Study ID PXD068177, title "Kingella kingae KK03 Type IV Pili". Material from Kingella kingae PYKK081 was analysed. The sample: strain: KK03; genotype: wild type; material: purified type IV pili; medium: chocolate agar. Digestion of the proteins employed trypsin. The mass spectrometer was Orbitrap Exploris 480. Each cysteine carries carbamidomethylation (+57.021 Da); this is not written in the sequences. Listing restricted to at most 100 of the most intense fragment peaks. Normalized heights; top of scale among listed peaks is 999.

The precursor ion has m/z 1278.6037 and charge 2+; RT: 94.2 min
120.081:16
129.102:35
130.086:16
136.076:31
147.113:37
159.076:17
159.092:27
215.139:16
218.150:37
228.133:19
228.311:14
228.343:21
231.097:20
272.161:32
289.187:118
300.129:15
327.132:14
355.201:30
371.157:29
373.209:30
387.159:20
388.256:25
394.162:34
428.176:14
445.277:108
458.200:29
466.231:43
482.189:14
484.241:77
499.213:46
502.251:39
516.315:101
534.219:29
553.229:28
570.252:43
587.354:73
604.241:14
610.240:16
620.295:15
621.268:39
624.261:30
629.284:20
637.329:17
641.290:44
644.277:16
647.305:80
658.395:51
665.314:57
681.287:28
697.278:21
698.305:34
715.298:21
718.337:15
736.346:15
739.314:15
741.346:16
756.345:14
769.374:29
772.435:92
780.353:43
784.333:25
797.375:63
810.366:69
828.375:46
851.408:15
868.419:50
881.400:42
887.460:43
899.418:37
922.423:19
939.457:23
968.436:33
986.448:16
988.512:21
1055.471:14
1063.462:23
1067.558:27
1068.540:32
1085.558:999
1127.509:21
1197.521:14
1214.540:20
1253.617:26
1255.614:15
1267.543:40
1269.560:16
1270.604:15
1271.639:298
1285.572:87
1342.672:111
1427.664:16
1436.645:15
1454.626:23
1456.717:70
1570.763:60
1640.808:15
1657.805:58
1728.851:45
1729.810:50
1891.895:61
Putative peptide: SALTEYYASNNAWPTDNAAAGVAAK
Conf.: very high, 99%
Precursor error: +0.0 ppm
Bond coverage: 23 of 24
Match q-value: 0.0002
Organism: Kingella kingae
Measured neutral mass: 2555.193 Da
Residues the ladder does not order: S1-A2
Interpreted peaks: y1 +K = 147.113, y2 +A = 218.150, y3 +A = 289.187, y4 +V = 388.256, y5 +G = 445.277, y6 +A = 516.315, y7 +A = 587.354, y8 +A = 658.395, y9 +N = 772.435, y10 +D = 887.460, y11 +T = 988.512, y12 +P = 1085.558, y13 +W = 1271.639, y14 +A = 1342.672, y15 +N = 1456.717, y16 +N = 1570.763, y17 +S = 1657.805, y19 +YA = 1891.895, b2 +SA = 159.076, b3 +L = 272.161, b4 +T = 373.209, b5 +E = 502.251, b6 +Y = 665.314, b7 +Y = 828.375, b8 +A = 899.418, b9 +S = 986.448, b11 +NN = 1214.540, b12 +A = 1285.572, y1-H2O = 129.102, y1-NH3 = 130.086, y12-H2O = 1067.558, y12-NH3 = 1068.540, y13-H2O = 1253.617, b4-H2O = 355.201, b5-H2O = 484.241, b6-H2O = 647.305, b7-H2O = 810.366, b8-H2O = 881.400, b9-H2O = 968.436, b13-NH3 = 1454.626, int LT = 215.139, int AGV = 228.133, int TE = 231.097, int NNA = 300.129, int YY = 327.132, int TEY = 394.162, int PTDN = 428.176, int PTDNA = 499.213, int PTDNAA = 570.252, immonium Y = 136.076, immonium W = 159.092